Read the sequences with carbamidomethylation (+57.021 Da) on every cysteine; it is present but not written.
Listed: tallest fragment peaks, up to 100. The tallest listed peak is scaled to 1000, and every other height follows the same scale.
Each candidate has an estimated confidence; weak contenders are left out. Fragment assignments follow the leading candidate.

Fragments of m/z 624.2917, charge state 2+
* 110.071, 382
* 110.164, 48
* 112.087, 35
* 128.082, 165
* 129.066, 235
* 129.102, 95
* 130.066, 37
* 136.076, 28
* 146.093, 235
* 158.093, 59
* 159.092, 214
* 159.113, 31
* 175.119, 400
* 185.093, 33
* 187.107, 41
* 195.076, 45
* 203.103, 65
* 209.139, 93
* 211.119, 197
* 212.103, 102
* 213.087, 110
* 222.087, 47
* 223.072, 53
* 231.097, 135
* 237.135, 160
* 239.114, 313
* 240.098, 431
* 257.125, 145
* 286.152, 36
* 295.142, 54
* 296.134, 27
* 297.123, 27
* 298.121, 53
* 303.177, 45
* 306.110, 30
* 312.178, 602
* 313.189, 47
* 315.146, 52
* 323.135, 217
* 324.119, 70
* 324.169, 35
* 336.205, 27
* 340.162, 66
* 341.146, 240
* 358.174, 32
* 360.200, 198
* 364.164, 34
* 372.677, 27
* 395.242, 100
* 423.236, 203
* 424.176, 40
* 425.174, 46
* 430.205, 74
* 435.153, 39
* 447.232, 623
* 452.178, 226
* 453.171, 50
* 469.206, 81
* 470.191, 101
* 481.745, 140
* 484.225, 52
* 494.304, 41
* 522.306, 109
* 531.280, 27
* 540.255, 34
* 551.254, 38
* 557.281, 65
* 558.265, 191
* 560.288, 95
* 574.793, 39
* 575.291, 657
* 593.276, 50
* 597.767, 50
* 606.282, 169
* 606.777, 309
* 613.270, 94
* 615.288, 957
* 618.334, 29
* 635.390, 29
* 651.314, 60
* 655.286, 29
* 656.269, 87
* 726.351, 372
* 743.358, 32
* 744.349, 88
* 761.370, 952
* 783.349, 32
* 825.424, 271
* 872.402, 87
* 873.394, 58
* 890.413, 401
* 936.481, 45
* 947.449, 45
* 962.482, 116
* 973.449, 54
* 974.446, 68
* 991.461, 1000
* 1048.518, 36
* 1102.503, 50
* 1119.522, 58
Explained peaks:
175.119 y1
303.177 y2
360.200 y3
447.232 y4
575.291 y5
761.370 y6
890.413 y7
991.461 y8
1119.522 y9
257.125 b2
358.174 b3
158.093 y1-NH3
286.152 y2-NH3
430.205 y4-NH3
557.281 y5-H2O
558.265 y5-NH3
743.358 y6-H2O
744.349 y6-NH3
372.677 y6-NH3^2+
872.402 y7-H2O
873.394 y7-NH3
973.449 y8-H2O
1102.503 y9-NH3
551.254 y9-H2O^2+
239.114 b2-H2O
240.098 b2-NH3
340.162 b3-H2O
341.146 b3-NH3
469.206 b4-H2O
470.191 b4-NH3
655.286 b5-H2O
656.269 b5-NH3
783.349 b6-H2O
615.288 precursor-H2O^2+
203.103 int. TE-CO
213.087 int. TE-H2O
231.097 int. TE
315.146 int. WQ
112.087 imm. R-NH3
159.092 imm. W
Likeliest peptide: QQTEWQSGQR
Confidence: 99%
Other contenders: none close
PTMs: none
Chemical formula: C51H78N18O19
Theoretical neutral mass: 1246.5691 Da
Backbone bonds with an ion: 9 of 9
Protein's organism: Homo sapiens
Measured neutral mass: 1246.569 Da

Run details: The sample material stems from Homo sapiens. Recorded for this sample: material: integrin adhesion complexes from keratinocytes; time: 72 h culture; extract: DTBP-crosslinked integrin adhesion complex isolation, in-gel trypsin digestion. Digested with trypsin. Run on Q Exactive HF.